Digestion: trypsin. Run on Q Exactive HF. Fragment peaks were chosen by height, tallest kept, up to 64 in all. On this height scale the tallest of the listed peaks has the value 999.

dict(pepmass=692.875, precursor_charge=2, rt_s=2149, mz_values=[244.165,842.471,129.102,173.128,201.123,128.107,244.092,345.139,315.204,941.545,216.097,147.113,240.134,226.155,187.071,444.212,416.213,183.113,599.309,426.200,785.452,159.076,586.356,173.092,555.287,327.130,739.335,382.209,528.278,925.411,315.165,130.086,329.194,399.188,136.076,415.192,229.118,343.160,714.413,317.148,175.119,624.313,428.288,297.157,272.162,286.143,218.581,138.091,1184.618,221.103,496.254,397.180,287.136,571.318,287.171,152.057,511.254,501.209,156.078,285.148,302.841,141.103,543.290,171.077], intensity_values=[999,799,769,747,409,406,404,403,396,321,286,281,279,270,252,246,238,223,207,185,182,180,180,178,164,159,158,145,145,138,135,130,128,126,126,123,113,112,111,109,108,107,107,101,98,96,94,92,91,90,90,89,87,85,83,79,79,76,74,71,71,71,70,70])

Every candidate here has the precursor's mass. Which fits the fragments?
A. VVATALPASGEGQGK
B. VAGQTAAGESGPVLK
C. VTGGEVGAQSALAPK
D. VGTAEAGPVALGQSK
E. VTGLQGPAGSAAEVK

Choice C, VTGGEVGAQSALAPK. Matching b and y ions: 1 for A, 3 for B, 13 for C, 1 for D and 3 for E.

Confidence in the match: high
Interpreted peaks: 129.102 is y1-H2O+; 130.086 is y1-NH3+; 147.113 is y1+; 159.076 is int. TG; 173.128 is a2+; 183.113 is b2-H2O+; 187.071 is int. GE; 201.123 is b2+; 216.097 is int. QS; 226.155 is y2-H2O+; 229.118 is int. EV; 240.134 is b3-H2O+; 244.092 is int. GGE; 244.165 is y2+; 272.162 is int. SAL; 287.136 is int. AQS; 287.171 is a4+; 297.157 is b4-H2O+; 315.165 is b4+; 315.204 is y3+; 343.160 is int. GGEV; 345.139 is int. TGGE; 416.213 is a5+; 426.200 is b5-H2O+; 428.288 is y4+; 444.212 is b5+; 586.356 is y6+; 714.413 is y7+; 785.452 is y8+; 842.471 is y9+; 941.545 is y10+; 1184.618 is y13+